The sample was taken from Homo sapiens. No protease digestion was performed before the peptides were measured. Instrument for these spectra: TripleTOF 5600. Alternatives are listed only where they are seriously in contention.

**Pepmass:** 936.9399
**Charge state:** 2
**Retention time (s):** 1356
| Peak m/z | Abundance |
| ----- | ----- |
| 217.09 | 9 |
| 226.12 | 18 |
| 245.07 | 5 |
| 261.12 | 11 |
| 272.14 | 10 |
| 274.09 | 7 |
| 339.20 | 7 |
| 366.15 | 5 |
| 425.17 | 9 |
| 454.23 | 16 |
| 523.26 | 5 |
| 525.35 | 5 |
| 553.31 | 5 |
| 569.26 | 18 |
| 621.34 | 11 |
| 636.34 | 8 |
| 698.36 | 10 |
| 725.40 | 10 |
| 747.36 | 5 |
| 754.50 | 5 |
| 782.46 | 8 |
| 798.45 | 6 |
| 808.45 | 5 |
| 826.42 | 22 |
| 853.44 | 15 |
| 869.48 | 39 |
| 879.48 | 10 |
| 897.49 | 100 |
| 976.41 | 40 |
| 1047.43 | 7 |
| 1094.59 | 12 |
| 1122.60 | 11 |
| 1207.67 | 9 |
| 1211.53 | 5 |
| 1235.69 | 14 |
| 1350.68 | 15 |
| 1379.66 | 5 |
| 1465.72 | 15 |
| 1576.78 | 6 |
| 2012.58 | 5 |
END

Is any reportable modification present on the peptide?
Nope.

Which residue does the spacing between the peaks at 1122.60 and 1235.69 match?
With a residue mass of 113.08, leucine or isoleucine (L/I) matches the gap of 113.09.

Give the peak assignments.
b9 = 897.49; y8 = 976.41; a9 = 869.48; b8 = 826.42; PQLDD internal = 569.26; PQ internal = 226.12; PQLD internal = 454.23; b16-H2O++ = 853.44; b14 = 1465.72; b13 = 1350.68; b12 = 1235.69; a11 = 1094.59; b11 = 1122.60; b9-H2O = 879.48; b7 = 725.40; b2 = 272.14; a12 = 1207.67; b6-H2O = 636.34; y9 = 1047.43; a8 = 798.45; b15-H2O = 1576.78; b5 = 553.31; DE internal = 245.07; b8-H2O = 808.45

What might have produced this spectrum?
DRAPLTATAPQLDDEEM
Estimated confidence: secure, 99%

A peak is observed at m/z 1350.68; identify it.
m/z: 1350.68 | Ion: b13 | Description: the first 13 residues (DRAPLTATAPQLD), charge 1+

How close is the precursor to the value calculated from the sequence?
The calculated value is m/z 936.9358, and the resulting error is +4.3 ppm.

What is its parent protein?
Marginal zone B- and B1-cell-specific protein (MZB1, Q8WU39), residues 23 to 39.